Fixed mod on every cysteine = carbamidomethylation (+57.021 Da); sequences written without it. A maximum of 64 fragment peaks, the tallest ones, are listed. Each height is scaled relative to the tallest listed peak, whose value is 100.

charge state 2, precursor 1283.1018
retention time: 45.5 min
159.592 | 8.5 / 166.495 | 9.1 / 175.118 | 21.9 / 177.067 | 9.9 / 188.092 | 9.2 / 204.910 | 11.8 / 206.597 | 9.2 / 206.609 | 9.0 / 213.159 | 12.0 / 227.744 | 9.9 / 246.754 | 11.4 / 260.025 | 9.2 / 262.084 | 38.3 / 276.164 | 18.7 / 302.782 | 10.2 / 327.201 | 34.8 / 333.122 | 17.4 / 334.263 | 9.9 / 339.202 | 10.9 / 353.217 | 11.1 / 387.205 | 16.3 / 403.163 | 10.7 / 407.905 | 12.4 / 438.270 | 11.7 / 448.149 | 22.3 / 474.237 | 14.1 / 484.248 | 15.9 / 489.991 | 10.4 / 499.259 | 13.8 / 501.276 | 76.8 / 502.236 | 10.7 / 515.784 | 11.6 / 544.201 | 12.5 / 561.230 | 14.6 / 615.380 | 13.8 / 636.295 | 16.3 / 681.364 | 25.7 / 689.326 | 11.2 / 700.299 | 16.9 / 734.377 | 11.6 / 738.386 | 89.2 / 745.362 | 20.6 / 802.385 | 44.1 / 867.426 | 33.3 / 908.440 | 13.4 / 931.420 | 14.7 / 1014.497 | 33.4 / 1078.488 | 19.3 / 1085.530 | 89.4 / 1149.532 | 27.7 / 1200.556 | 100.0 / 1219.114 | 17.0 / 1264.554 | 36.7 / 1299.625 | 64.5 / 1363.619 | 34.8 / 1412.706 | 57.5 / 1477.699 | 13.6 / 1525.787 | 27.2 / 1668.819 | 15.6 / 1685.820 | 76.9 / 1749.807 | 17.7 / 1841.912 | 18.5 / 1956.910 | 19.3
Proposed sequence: VLNM[Oxidation]ADGVCLLVDAFEGPM[Oxidation]PQTR (0.99)
Share of listed intensity explained: 72% | Protein: Large ribosomal subunit assembly factor BipA (bipA, A5FA32) | Protein positions: 87-109 | Organism: Flavobacterium johnsoniae | Stretches of unproven order: V1-L2, A5-V8, C9-L11, P18-M19, P20-Q21
Peak identities:
  175.118 y1
  213.159 b2
  276.164 y2
  327.201 b3
  333.122 int NM[Oxidation]A
  387.205 int CLL
  448.149 int NM[Oxidation]AD
  474.237 b4
  484.248 y4-NH3
  501.276 y4
  681.364 y6-CH4SO
  700.299 b7-NH3
  738.386 y7-CH4SO
  745.362 y6
  802.385 y7
  867.426 y8-CH4SO
  931.420 y8
  1014.497 y9-CH4SO
  1078.488 y9
  1085.530 y10-CH4SO
  1149.532 y10
  1200.556 y11-CH4SO
  1264.554 y11
  1299.625 y12-CH4SO
  1363.619 y12
  1412.706 y13-CH4SO
  1525.787 y14-CH4SO
  1685.820 y15-CH4SO
  1749.807 y15
  1841.912 y17-CH4SO

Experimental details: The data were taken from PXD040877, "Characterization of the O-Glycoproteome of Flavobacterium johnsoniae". Sample species: Flavobacterium johnsoniae UW101. Enzyme: trypsin. Recorded on Orbitrap Fusion Lumos.